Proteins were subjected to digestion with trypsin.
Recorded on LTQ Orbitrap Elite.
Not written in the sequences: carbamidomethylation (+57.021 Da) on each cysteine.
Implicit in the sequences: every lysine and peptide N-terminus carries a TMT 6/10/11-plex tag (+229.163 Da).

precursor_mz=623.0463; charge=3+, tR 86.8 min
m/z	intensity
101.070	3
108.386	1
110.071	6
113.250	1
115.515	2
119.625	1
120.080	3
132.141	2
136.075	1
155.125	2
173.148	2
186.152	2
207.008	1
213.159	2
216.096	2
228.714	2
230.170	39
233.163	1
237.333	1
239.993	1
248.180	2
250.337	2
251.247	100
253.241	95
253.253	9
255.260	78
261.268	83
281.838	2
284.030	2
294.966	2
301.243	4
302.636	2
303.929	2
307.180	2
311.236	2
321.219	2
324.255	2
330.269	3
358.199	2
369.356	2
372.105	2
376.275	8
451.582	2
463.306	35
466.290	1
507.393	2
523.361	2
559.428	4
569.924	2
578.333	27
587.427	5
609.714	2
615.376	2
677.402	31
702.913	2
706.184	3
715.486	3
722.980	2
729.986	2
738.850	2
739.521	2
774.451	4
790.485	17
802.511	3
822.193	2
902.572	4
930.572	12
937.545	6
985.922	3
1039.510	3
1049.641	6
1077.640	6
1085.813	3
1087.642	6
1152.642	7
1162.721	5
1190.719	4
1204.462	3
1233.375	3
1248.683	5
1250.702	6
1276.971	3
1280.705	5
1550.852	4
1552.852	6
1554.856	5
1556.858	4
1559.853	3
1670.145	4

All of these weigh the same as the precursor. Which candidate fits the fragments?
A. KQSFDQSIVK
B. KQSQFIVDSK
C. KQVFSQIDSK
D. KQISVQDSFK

(B)

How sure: very high
Fragment annotation: 230.170 -> cleaved tag, 463.306 -> y2, 677.402 -> y4, 578.333 -> y3, 790.485 -> y5, 930.572 -> b4, 376.275 -> y1, 1152.642 -> y8, 1077.640 -> b5, 1049.641 -> a5, 937.545 -> y6, 1280.705 -> y9, 587.427 -> b1, 1190.719 -> b6, 559.428 -> a1, 802.511 -> b3, 715.486 -> b2, 120.080 -> imm F, 101.070 -> imm Q, 702.913 -> b8++